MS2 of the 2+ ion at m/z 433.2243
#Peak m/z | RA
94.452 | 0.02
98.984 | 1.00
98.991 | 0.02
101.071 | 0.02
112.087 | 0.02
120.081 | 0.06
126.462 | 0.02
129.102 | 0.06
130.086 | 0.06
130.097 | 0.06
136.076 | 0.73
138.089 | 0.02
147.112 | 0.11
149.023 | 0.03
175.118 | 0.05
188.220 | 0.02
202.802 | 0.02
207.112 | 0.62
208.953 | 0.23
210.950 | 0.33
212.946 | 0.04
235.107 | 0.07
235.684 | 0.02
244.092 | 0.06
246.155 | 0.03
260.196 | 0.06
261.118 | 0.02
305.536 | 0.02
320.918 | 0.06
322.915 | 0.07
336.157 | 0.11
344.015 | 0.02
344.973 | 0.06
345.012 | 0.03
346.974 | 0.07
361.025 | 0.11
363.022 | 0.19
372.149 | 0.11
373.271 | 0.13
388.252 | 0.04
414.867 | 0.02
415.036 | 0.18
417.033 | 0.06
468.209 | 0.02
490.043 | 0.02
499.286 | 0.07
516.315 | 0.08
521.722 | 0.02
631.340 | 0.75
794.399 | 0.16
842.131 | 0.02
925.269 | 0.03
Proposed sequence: AYDQQLK (firm, 99%)
Elemental formula: C38H60N10O13
Cleavages seen: 6 of 6
Measured neutral mass: 864.434 Da
Stretches of unproven order: none
Fragment assignments: 101.071 [immonium Q]; 129.102 [y1-H2O]; 130.086 [y1-NH3]; 136.076 [immonium Y]; 147.112 [y1]; 207.112 [a2]; 235.107 [b2]; 244.092 [DQ internal]; 260.196 [y2]; 372.149 [DQQ internal]; 388.252 [y3]; 499.286 [y4-NH3]; 516.315 [y4]; 631.340 [y5]; 794.399 [y6]

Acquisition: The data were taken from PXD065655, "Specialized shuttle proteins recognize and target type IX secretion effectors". The specimen is from Flavobacterium johnsoniae. Sample conditions: strain: CJ1827 (streptomycin-resistant derivative of ATCC 17061); material: cell lysate; medium: Casitone Yeast Extract (CYE); extract: anti-GFP co-immunoprecipitation after DSSO cross-linking. Proteins were proteolysed with trypsin. The spectra were recorded on Q Exactive Plus. These are deconvoluted peaks, so an ion of higher charge, the precursor included, can appear at its 1+ m/z.